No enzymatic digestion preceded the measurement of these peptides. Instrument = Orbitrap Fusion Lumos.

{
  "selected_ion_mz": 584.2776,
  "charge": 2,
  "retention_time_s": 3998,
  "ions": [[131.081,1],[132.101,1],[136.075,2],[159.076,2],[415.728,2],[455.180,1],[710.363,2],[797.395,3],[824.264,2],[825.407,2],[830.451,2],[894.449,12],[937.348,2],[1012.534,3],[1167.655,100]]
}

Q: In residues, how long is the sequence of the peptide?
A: Residue count: 11.

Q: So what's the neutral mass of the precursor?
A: Applying (m/z − 1.00728) × 2 yields 1166.541 Da.

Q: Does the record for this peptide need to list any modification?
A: Yes. Modification(s): oxidation on M10.

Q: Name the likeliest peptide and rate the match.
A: SADPSGAFRM[Oxidation]L
How sure: 99%
Lower-ranked matches: n/a

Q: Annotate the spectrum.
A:
y1: 132.101
y6: 710.363
y7: 797.395
y8: 894.449
b2: 159.076
y8-CH4SO: 830.451
a2: 131.081